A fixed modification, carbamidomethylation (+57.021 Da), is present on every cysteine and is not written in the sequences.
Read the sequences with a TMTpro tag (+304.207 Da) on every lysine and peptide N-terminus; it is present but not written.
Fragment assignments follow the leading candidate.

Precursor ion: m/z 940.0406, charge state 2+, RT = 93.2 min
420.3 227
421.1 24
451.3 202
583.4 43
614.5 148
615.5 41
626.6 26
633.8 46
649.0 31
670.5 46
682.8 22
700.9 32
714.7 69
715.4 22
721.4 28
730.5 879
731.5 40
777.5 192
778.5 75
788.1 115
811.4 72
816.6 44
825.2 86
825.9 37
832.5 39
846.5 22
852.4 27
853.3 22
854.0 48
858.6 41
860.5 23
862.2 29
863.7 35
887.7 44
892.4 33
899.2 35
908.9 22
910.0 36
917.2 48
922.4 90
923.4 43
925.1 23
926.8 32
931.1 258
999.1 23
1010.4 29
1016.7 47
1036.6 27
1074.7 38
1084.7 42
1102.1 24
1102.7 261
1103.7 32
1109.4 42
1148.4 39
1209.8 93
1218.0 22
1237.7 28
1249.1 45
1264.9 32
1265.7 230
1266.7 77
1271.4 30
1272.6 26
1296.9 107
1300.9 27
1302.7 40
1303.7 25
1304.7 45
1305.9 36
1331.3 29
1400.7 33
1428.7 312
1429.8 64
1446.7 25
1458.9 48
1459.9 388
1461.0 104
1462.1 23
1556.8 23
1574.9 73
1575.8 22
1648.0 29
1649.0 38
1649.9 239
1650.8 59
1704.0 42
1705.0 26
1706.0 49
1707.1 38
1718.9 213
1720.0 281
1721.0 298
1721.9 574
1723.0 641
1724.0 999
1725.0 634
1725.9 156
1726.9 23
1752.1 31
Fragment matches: 451.3 = y1 +K; 614.5 = y2 +Y; 777.5 = y3 +Y; 1209.8 = y4 +K; 1296.9 = y5 +S; 1459.9 = y6 +Y; 730.5 = y6++; 420.3 = b1 +D; 583.4 = b2 +Y; 670.5 = b3 +S; 1102.7 = b4 +K; 1265.7 = b5 +Y; 1428.7 = b6 +Y; 1084.7 = b4-H2O; 1237.7 = a5; 931.1 = precursor-H2O++; 421.1 = b1 isotope; 615.5 = y2 isotope; 778.5 = y3 isotope; 1103.7 = b4 isotope; 1266.7 = b5 isotope; 1429.8 = b6 isotope; 1461.0 = y6 isotope
Interpretation: DYSKYYK (secure, 99%)
Matched intensity: 37%; Backbone bonds with an ion: 6 of 6; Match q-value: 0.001; From protein: Keratin, type I cytoskeletal 10 (KRT10, P13645); Position in protein: 195-201; Protein's organism: Homo sapiens; Observed mass: 1878.067 Da; Order not fixed by the main ion series: none

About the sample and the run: This sample is of Homo sapiens origin. Conditions of this sample: strain: HEK293A; material: cells; extract: streptavidin pulldown of biotinylated proteins; multiplexed conditions: Galphaq(Q209L)-TurboID, Galphaq(wild type)-TurboID, TurboID-CaaX control. Enzymatic digestion was performed using trypsin. The instrument was Orbitrap Fusion, and the fragmentation method was CID. Low-resolution MS/MS; allow 0.5 m/z on fragment masses.